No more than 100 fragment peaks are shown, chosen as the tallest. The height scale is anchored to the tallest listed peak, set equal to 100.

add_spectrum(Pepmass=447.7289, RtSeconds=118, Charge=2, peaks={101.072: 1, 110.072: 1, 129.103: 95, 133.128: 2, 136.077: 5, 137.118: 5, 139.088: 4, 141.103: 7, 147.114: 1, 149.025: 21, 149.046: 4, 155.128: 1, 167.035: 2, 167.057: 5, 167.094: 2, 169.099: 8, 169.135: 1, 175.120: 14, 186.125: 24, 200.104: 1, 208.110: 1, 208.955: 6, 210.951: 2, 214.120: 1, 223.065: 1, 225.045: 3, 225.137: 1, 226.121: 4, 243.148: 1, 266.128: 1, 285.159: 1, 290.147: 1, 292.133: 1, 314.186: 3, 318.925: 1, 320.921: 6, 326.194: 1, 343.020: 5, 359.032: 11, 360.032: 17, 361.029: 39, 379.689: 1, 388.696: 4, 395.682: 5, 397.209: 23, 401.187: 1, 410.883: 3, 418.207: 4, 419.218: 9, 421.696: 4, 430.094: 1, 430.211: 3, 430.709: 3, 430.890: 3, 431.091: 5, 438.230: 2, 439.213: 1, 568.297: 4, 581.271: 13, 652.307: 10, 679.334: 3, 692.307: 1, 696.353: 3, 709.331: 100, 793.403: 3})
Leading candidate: GKGAYQDR, 0.99
Modifications: none
Calculated monoisotopic mass: 893.4355 Da
Error: +8.6 ppm
Cleavages seen: 7 of 7
Protein match: T-complex protein 1 subunit delta (CCT4, P50991)
Protein positions: 20-27
Taxon: Homo sapiens
Observed mass: 893.443 Da
Annotation:
101.07  imm Q
136.08  imm Y
169.10  b2-17
175.12  y1
186.13  b2
225.14  b3-18
226.12  b3-17
243.15  b3
290.15  y2
292.13  internal GAY
314.19  b4
418.21  y3
419.22  y7^2
439.21  p-17^2
581.27  y4
652.31  y5
692.31  y6-17
709.33  y6

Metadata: organism=Homo sapiens. Sample details: extract: whole proteome; method: triplex SILAC (light/medium/heavy), basic reversed-phase fractionation, Q Exactive; silac mix: light lenalidomide 1 uM, medium lenalidomide 10 uM, heavy DMSO; fraction: 01. Protein digestion was performed with trypsin. Fragmented using HCD.